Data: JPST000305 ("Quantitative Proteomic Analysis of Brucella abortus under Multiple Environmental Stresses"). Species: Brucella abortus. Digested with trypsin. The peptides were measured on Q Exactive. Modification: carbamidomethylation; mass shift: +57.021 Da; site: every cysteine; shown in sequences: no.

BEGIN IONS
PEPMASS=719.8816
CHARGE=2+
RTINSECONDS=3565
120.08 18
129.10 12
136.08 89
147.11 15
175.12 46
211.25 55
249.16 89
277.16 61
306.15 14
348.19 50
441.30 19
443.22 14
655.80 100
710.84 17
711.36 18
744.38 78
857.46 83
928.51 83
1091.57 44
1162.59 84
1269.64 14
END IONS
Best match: YLAYALSTIMHR (secure, 99%)
PTMs: none; Calculated mass: 1437.7439 Da; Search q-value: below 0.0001; Protein's organism: Brucella abortus; Order not shown by the fragments: Y1-L2, S7-I9, M10-H11
Annotation: {"136.08": "immonium Y", "249.16": "a2", "1162.59": "y10", "857.46": "y7", "928.51": "y8", "744.38": "y6", "277.16": "b2", "348.19": "b3", "175.12": "y1", "1091.57": "y9", "711.36": "p-17^2", "306.15": "internal AYA", "443.22": "y3"}